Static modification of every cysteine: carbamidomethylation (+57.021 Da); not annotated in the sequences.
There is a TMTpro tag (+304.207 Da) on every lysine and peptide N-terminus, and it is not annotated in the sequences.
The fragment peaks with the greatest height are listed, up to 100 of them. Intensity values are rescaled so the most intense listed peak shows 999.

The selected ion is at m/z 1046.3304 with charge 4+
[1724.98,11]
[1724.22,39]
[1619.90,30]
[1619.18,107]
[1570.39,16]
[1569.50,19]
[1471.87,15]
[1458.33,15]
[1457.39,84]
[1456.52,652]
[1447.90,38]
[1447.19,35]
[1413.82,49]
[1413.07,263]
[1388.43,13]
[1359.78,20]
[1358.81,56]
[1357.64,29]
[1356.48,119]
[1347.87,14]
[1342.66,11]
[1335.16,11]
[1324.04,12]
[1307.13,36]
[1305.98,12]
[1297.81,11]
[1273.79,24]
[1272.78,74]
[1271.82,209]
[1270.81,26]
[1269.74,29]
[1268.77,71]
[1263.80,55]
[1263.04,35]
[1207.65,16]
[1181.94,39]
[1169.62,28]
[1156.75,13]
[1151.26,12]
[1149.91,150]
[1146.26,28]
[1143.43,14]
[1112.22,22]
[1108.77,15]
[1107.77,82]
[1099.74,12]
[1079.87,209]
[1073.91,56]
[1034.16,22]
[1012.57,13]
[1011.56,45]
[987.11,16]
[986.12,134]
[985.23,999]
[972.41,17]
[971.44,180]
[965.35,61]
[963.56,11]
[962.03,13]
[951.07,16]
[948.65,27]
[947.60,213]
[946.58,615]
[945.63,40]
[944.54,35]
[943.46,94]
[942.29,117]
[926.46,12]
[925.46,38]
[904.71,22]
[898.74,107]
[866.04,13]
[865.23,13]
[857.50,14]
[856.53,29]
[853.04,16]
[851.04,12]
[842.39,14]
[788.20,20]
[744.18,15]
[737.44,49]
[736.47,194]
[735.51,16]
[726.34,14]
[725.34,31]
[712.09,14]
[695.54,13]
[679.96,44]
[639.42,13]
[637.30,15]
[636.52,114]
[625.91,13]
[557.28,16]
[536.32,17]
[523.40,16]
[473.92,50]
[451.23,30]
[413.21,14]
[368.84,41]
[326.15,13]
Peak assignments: 368.84 -> y4^2, 451.23 -> y1, 473.92 -> y6^2, 636.52 -> y9^2, 679.96 -> y10^2, 736.47 -> y4, 737.44 -> y4 isotope, 946.58 -> y6, 947.60 -> y6 isotope, 985.23 -> b12^2, 1011.56 -> b6, 1012.57 -> b6 isotope, 1107.77 -> y18^2, 1146.26 -> b15^2, 1181.94 -> b16^2, 1271.82 -> y9, 1272.78 -> y9 isotope, 1356.48 -> b19^2, 1358.81 -> y10, 1359.78 -> y10 isotope, 1413.07 -> b20^2, 1456.52 -> b21^2, 1619.18 -> b24^2, 1724.22 -> b26^2
Hits:
- TGQFCLPVSLEKPPQAYSVLSPEVPLPGMK: secure
Chemical formula: C173[13C]21H312N38[15N]6O52S2; Theoretical neutral mass: 4181.3090 Da; Precursor mass error: -4.0 ppm; Bond coverage: 10 of 29; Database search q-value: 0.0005; From protein: Dedicator of cytokinesis protein 7 (DOCK7, Q96N67); Species: Homo sapiens; Order not fixed by the main ion series: T1-L6, P7-K12, P13-Q15, Y17-V19, P22-V24, P25-L26, P27-M29

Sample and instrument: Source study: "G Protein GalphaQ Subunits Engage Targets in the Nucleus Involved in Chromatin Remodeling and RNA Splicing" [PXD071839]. organism=Homo sapiens. The sample: strain: HEK293A; material: cells; extract: streptavidin pulldown of biotinylated proteins; multiplexed conditions: Galphaq(Q209L)-TurboID, Galphaq(wild type)-TurboID, TurboID-CaaX control. Enzymatic digestion was performed using trypsin. Instrument: Orbitrap Fusion; fragmentation: CID. Expect fragment mass errors of up to 0.5 m/z.